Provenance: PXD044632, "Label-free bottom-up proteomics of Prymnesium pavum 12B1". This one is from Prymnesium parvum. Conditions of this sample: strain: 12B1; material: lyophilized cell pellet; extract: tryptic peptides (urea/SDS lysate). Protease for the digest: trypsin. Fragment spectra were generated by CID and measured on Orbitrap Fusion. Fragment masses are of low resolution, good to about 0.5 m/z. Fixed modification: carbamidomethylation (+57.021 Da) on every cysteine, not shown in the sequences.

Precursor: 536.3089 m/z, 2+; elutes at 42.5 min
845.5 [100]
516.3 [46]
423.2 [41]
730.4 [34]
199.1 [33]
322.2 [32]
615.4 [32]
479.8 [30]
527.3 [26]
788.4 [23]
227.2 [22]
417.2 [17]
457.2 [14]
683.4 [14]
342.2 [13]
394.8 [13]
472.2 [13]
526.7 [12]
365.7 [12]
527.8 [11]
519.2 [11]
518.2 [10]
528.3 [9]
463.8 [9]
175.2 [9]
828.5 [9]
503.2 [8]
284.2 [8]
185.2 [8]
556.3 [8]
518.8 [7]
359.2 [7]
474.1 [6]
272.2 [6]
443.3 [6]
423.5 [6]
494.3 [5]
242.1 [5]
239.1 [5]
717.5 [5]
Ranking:
1. LLDDVVNKR, confident
Elemental formula: C46H82N14O15
Precursor mass error: -4.8 ppm
Matched intensity: 65%
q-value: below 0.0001
Residues whose order the peaks leave open: N7-K8
Interpreted peaks:
845.5: y7
516.3: y4
423.2: y7²⁺
730.4: y6
199.1: a2
615.4: y5
479.8: y8²⁺
527.3: precursor-H2O²⁺
227.2: b2
417.2: y3
457.2: b4
342.2: b3
365.7: y6²⁺
175.2: y1
828.5: y7-NH3
556.3: b5